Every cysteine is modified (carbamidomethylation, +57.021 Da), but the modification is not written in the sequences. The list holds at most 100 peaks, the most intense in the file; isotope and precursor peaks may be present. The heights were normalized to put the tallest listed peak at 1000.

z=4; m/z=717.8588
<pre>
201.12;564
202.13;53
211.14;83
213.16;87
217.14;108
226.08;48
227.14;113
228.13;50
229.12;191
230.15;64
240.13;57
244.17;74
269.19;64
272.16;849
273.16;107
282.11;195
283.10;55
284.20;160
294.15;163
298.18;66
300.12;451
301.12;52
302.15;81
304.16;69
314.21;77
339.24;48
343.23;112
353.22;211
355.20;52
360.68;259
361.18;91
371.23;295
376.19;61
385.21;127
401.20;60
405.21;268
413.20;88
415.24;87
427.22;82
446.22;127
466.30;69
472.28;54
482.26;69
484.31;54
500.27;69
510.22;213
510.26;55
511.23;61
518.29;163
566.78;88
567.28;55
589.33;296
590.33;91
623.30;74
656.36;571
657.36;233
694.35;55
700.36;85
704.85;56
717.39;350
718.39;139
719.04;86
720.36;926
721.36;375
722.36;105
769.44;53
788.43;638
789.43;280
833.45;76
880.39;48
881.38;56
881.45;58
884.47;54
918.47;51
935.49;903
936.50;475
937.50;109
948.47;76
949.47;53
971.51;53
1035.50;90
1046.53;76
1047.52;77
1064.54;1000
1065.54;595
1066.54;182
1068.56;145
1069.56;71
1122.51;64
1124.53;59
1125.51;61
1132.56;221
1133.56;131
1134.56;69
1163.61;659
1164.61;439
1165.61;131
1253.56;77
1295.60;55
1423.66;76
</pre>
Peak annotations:
294.15: y2 +M(ox)K
510.22: y4 +SE
623.30: y5 +L
720.36: y6 +P
360.68: y6++
833.45: y7 +I
948.47: y8 +D
1035.50: y9 +S
1132.56: y10 +P
566.78: y10++
201.12: b2 +SI
314.21: b3 +I
371.23: b4 +G
484.31: b5 +L
230.15: y2-CH4SO
446.22: y4-CH4SO
656.36: y6-CH4SO
769.44: y7-CH4SO
884.47: y8-CH4SO
971.51: y9-CH4SO
1068.56: y10-CH4SO
353.22: b4-H2O
466.30: b5-H2O
343.23: a4
282.11: internal-PSD-H2O
284.20: internal-IIG
298.18: internal-PLS
300.12: internal-PSD
302.15: internal-GLM
413.20: internal-PSDI
415.24: internal-IGLM
427.22: internal-PLSE
510.26: internal-PSDIP
202.13: b2 isotope
301.12: internal-PSD isotope
361.18: y6++ isotope
511.23: y4 isotope
567.28: y10++ isotope
657.36: y6-CH4SO isotope
721.36: y6 isotope
722.36: y6 2nd isotope
949.47: y8 isotope
1069.56: y10-CH4SO isotope
1133.56: y10 isotope
1134.56: y10 2nd isotope
Matches:
1. SIIGLMIESHLNEGNQPSDIPLSEM(ox)K, 90%
Chemical formula: C122H202N32O43S2; From protein: Phospho-2-dehydro-3-deoxyheptonate aldolase (aroF, B6EGC3); Residues: 296-321; Organism: Aliivibrio salmonicida; Residues the ladder does not order: S1-I2, M6-Q16, S23-E24, M25-K26
Probably mixed in: TGIVEFAQALTER (2+, m/z 717.88): b3 272.16, y2 304.16, y3 405.21, b5 500.27, y4 518.29, y5 589.33, y6 717.39, y7 788.43, y8 935.49, y9 1064.54, y10 1163.61

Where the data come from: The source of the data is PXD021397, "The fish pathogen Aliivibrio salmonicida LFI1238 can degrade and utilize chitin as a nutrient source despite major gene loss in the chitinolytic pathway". Origin (species): Aliivibrio salmonicida LFI1238. Enzymatic digestion was performed using trypsin. The spectra come from Q Exactive, and fragmentation was by HCD.